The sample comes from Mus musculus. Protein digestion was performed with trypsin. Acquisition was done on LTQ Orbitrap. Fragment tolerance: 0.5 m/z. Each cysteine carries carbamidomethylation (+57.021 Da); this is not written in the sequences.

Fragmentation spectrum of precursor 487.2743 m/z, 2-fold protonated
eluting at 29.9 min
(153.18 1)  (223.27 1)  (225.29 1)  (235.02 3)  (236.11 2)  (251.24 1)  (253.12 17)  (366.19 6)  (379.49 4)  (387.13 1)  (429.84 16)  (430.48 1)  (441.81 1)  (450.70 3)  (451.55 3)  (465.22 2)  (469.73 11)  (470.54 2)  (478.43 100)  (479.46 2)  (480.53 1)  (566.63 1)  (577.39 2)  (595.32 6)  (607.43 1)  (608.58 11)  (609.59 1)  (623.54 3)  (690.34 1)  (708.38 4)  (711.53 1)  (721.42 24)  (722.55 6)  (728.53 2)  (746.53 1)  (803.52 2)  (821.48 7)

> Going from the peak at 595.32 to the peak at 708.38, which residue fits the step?
A gap of 113.06 fits leucine or isoleucine (L/I), residue mass 113.08.

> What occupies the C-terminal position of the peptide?
K, lysine.

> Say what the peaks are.
precursor-H2O++ at 478.43; y6 at 721.42; b2 at 253.12; y7++ at 429.84; y5 at 608.58; b7 at 821.48; b5 at 595.32; b3 at 366.19; y6 isotope at 722.55; b6 at 708.38; y3 at 379.49; b2-H2O at 235.02; b5-H2O at 577.39; b7-H2O at 803.52; y1 at 153.18; y5 isotope at 609.59

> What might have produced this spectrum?
DHINDIIK(+6.02) [firm, 99%]

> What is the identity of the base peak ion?
It is precursor-H2O++ at m/z 478.43: the whole peptide after loss of water.

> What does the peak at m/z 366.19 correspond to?
That's b3 at m/z 366.19, in other words the first 3 residues (DHI), charge 1+.

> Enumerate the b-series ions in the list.
b2, b3, b5, b6 and b7.

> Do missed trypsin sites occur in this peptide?
Missed sites: 0.